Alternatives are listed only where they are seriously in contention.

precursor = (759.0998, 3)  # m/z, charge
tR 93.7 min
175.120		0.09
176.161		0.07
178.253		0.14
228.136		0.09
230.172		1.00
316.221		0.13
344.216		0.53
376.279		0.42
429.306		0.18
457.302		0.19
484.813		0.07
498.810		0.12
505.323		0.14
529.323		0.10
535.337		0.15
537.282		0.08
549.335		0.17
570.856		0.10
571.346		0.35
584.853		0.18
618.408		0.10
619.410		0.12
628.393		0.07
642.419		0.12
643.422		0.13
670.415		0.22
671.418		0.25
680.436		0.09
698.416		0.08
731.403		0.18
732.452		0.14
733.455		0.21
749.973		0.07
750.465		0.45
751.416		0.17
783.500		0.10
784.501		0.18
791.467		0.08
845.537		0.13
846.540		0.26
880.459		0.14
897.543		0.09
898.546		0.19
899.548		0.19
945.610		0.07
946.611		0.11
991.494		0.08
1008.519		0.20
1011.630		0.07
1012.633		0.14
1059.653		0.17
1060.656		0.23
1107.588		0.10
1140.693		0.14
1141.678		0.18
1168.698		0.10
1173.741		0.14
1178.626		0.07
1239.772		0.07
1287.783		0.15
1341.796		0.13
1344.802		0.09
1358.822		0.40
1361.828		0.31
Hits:
1) (tmt)-TRPIIGETAVQETLTNFR: 90%
Molecular formula: C97[13C]4H168N27[15N]O31; Monoisotopic mass: 2274.2535 Da; Mass error: +10.6 ppm; Backbone bonds with an ion: 8 of 17; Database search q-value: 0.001; Protein: Beta-lactamase domain protein (Dhaf_0271, B8G0S0); Protein's organism: Desulfitobacterium hafniense; Observed mass: 2274.278 Da; Cleavage: one end was not made by the enzyme; Order not fixed by the main ion series: T1-E7, T13-L14, T15-F17
Peak identities:
175.120		0.09 "y1"
176.161		0.07 "?"
178.253		0.14 "?"
228.136		0.09 "?"
230.172		1.00 "intact tag"
316.221		0.13 "?"
344.216		0.53 "?"
376.279		0.42 "?"
429.306		0.18 "?"
457.302		0.19 "?"
484.813		0.07 "?"
498.810		0.12 "b7 2+"
505.323		0.14 "?"
529.323		0.10 "?"
535.337		0.15 "?"
537.282		0.08 "y4"
549.335		0.17 "b8 2+"
570.856		0.10 "?"
571.346		0.35 "?"
584.853		0.18 "b9 2+"
618.408		0.10 "?"
619.410		0.12 "?"
628.393		0.07 "?"
642.419		0.12 "?"
643.422		0.13 "?"
670.415		0.22 "?"
671.418		0.25 "?"
680.436		0.09 "b4-NH3"
698.416		0.08 "b11 2+"
731.403		0.18 "?"
732.452		0.14 "?"
733.455		0.21 "?"
749.973		0.07 "?"
750.465		0.45 "?"
751.416		0.17 "y6"
783.500		0.10 "?"
784.501		0.18 "?"
791.467		0.08 "?"
845.537		0.13 "?"
846.540		0.26 "?"
880.459		0.14 "y7"
897.543		0.09 "?"
898.546		0.19 "?"
899.548		0.19 "?"
945.610		0.07 "?"
946.611		0.11 "?"
991.494		0.08 "y8-NH3"
1008.519		0.20 "y8"
1011.630		0.07 "?"
1012.633		0.14 "?"
1059.653		0.17 "?"
1060.656		0.23 "?"
1107.588		0.10 "y9"
1140.693		0.14 "?"
1141.678		0.18 "?"
1168.698		0.10 "b9"
1173.741		0.14 "?"
1178.626		0.07 "y10"
1239.772		0.07 "?"
1287.783		0.15 "?"
1341.796		0.13 "?"
1344.802		0.09 "?"
1358.822		0.40 "?"
1361.828		0.31 "?"

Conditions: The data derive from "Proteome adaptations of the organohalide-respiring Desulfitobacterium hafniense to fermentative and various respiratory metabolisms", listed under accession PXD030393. Material from Desulfitobacterium hafniense DCB-2 was analysed. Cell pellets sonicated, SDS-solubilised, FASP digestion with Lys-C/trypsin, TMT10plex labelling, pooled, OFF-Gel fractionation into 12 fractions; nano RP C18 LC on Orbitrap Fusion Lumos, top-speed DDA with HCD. The protease used was trypsin. Instrument: Orbitrap Fusion Lumos; fragmentation: HCD.